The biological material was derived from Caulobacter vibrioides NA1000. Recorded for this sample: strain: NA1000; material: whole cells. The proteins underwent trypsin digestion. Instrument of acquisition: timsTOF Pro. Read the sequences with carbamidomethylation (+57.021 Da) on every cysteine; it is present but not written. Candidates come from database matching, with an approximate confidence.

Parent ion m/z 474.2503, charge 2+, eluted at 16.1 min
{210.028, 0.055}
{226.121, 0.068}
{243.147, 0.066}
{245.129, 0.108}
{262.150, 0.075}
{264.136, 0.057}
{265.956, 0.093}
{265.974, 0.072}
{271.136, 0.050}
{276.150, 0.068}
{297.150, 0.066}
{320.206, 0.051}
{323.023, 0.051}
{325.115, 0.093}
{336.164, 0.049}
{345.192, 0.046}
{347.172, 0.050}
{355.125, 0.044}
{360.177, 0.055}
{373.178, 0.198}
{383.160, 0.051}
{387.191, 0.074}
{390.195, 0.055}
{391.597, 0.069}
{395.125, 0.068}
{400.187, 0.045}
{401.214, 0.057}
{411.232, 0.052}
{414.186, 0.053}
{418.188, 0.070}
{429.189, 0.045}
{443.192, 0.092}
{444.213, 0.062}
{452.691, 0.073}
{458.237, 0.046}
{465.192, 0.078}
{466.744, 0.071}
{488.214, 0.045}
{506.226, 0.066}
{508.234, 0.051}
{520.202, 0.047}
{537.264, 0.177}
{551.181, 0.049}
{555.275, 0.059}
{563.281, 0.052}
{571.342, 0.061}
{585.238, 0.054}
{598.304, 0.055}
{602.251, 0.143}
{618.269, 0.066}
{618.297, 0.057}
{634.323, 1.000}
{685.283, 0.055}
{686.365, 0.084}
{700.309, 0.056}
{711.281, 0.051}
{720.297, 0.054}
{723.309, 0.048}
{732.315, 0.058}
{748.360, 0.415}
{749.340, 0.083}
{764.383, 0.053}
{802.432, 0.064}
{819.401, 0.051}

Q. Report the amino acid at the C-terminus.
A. K, that is, lysine.

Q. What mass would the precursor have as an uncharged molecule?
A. Subtract 1.00728 from the m/z and multiply the result by 2: 946.486 Da.

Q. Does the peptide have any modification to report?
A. No, none to report.

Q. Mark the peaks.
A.
- 297.150: b3-17
- 373.178: y3-17
- 390.195: y3
- 411.232: b4
- 488.214: int(PFQD)
- 537.264: y4
- 634.323: y5
- 686.365: b6
- 748.360: y6

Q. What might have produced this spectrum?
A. {"AKNPFQDK": 0.99}

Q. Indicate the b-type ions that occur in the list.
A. b4 and b6.

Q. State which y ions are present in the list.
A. y3, y4, y5 and y6.

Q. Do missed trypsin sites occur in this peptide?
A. Cleavage did not occur after K2; the total is 1.